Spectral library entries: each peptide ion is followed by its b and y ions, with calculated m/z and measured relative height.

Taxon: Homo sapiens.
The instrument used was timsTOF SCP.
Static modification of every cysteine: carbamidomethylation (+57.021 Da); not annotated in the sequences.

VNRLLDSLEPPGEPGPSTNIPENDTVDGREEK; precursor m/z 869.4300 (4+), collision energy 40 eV
> 309.66 (86%) = y(5)++
> 399.73 (55%) = b(7)++
> 456.27 (62%) = b(8)++
> 520.79 (85%) = b(9)++
> 524.75 (32%) = y(9)++
> 569.32 (75%) = b(10)++
> 581.77 (68%) = y(10)++
> 596.39 (58%) = b(5)
> 617.84 (97%) = b(11)++
> 618.32 (20%) = y(5)
> 646.35 (35%) = b(12)++
> 694.82 (100%) = y(12)++
> 710.88 (70%) = b(13)++
> 711.41 (64%) = b(6)
> 733.35 (45%) = y(6)
> 798.45 (42%) = b(7)
> 911.53 (26%) = b(8)
> 930.48 (6%) = b(18)++
> 933.46 (31%) = y(8)
> 950.95 (41%) = y(17)++
> 1027.98 (96%) = y(19)++
> 1040.57 (56%) = b(9)
> 1048.49 (17%) = y(9)
> 1169.54 (63%) = y(22)++
> 1218.07 (68%) = y(23)++
> 1388.63 (47%) = y(12)
> 1535.76 (6%) = b(29)++

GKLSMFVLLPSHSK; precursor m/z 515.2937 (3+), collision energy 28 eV
> 278.15 (19%) = y(5)++
> 386.24 (53%) = b(4)
> 517.28 (72%) = b(5)
> 555.29 (100%) = y(5)
> 880.53 (31%) = y(8)

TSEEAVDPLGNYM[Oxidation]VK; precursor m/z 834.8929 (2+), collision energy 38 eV
> 318.13 (59%) = b(3)
> 447.17 (87%) = b(4)
> 518.21 (100%) = b(5)
> 556.28 (46%) = y(4)
> 617.28 (28%) = b(6)
> 727.34 (72%) = y(6)
> 732.30 (58%) = b(7)
> 840.43 (55%) = y(7)
> 937.48 (69%) = y(8)
> 942.44 (33%) = b(9)
> 1052.51 (48%) = y(9)
> 1351.66 (29%) = y(12)

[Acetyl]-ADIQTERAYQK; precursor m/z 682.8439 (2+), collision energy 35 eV
> 229.08 (48%) = b(2)
> 275.17 (32%) = y(2)
> 342.17 (42%) = b(3)
> 438.23 (34%) = y(3)
> 470.22 (30%) = b(4)
> 509.27 (50%) = y(4)
> 571.27 (38%) = b(5)
> 665.37 (80%) = y(5)
> 794.42 (46%) = y(6)
> 856.42 (64%) = b(7)
> 895.46 (93%) = y(7)
> 927.45 (100%) = b(8)
> 1023.52 (43%) = y(8)
> 1090.52 (37%) = b(9)
> 1136.61 (41%) = y(9)
> 1218.57 (39%) = b(10)

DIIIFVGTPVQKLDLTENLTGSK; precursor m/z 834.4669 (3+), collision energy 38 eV
> 229.12 (38%) = b(2)
> 291.17 (18%) = y(3)
> 342.20 (100%) = b(3)
> 392.21 (25%) = y(4)
> 425.22 (28%) = y(8)++
> 455.29 (75%) = b(4)
> 505.30 (6%) = y(5)
> 602.35 (48%) = b(5)
> 619.34 (14%) = y(6)
> 656.39 (33%) = b(12)++
> 659.86 (27%) = y(12)++
> 701.42 (28%) = b(6)
> 723.89 (11%) = y(13)++
> 748.38 (13%) = y(7)
> 758.44 (20%) = b(7)
> 821.95 (53%) = y(15)++
> 849.43 (23%) = y(8)
> 859.49 (8%) = b(8)
> 872.48 (35%) = y(16)++
> 900.99 (70%) = y(17)++
> 942.03 (43%) = b(17)++
> 950.52 (63%) = y(18)++
> 962.52 (18%) = y(9)
> 1024.06 (43%) = y(19)++
> 1055.59 (14%) = b(19)++
> 1055.61 (28%) = b(10)
> 1077.54 (34%) = y(10)
> 1080.60 (45%) = y(20)++
> 1137.14 (19%) = y(21)++
> 1183.67 (14%) = b(11)
> 1190.63 (10%) = y(11)
> 1311.77 (14%) = b(12)
> 1446.78 (8%) = y(13)

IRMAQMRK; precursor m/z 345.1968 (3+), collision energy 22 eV
> 270.19 (69%) = b(2)
> 303.21 (85%) = y(2)
> 401.23 (84%) = b(3)
> 434.25 (100%) = y(3)
> 444.24 (41%) = b(7)++
> 472.27 (95%) = b(4)
> 562.31 (88%) = y(4)
> 600.33 (21%) = b(5)
> 633.35 (62%) = y(5)

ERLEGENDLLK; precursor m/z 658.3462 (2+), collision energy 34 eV
> 260.20 (62%) = y(2)
> 286.15 (74%) = b(2)
> 373.28 (100%) = y(3)
> 399.24 (40%) = b(3)
> 488.31 (25%) = y(4)
> 528.28 (74%) = b(4)
> 714.34 (76%) = b(6)
> 731.39 (65%) = y(6)
> 788.41 (65%) = y(7)
> 917.46 (42%) = y(8)
> 943.41 (56%) = b(8)
> 1030.54 (63%) = y(9)
> 1056.50 (75%) = b(9)
> 1169.58 (45%) = b(10)

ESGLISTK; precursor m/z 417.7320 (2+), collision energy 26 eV
> 248.16 (23%) = y(2)
> 335.19 (67%) = y(3)
> 448.28 (100%) = y(4)
> 500.27 (27%) = b(5)
> 561.36 (26%) = y(5)
> 618.38 (62%) = y(6)
> 705.41 (59%) = y(7)

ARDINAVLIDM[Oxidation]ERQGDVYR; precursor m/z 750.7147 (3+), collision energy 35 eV
> 427.25 (60%) = b(8)++
> 437.25 (47%) = y(3)
> 447.23 (55%) = y(7)++
> 511.75 (100%) = y(8)++
> 585.27 (81%) = y(9)++
> 609.30 (76%) = y(5)
> 641.34 (6%) = b(6)
> 740.40 (31%) = b(7)
> 755.87 (60%) = y(12)++
> 805.40 (29%) = y(13)++
> 821.42 (62%) = b(14)++
> 853.49 (49%) = b(8)
> 897.94 (63%) = y(15)++
> 907.45 (55%) = b(16)++

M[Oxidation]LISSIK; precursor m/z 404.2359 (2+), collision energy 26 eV
> 260.20 (59%) = y(2)
> 347.23 (73%) = y(3)
> 374.21 (71%) = b(3)
> 434.26 (59%) = y(4)
> 547.34 (59%) = y(5)
> 548.27 (42%) = b(5)
> 660.43 (100%) = y(6)

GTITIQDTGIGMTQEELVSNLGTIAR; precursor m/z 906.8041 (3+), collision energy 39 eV
> 246.16 (44%) = y(2)
> 272.16 (36%) = b(3)
> 359.24 (65%) = y(3)
> 373.21 (58%) = b(4)
> 460.29 (69%) = y(4)
> 465.77 (41%) = y(9)++
> 486.29 (35%) = b(5)
> 517.31 (100%) = y(5)
> 522.31 (23%) = y(10)++
> 586.84 (39%) = y(11)++
> 614.35 (57%) = b(6)
> 630.39 (32%) = y(6)
> 651.36 (75%) = y(12)++
> 715.39 (55%) = y(13)++
> 729.38 (30%) = b(7)
> 744.44 (79%) = y(7)
> 765.91 (36%) = y(14)++
> 830.43 (43%) = b(8)
> 831.43 (45%) = y(15)++
> 831.47 (55%) = y(8)
> 859.94 (25%) = y(16)++
> 887.45 (45%) = b(9)
> 916.48 (30%) = y(17)++
> 930.54 (43%) = y(9)
> 944.99 (41%) = y(18)++
> 995.52 (31%) = y(19)++
> 1000.53 (32%) = b(10)
> 1043.62 (40%) = y(10)
> 1057.55 (27%) = b(11)
> 1117.06 (28%) = y(21)++
> 1172.66 (18%) = y(11)
> 1173.60 (20%) = y(22)++
> 1188.59 (28%) = b(12)
> 1301.71 (16%) = y(12)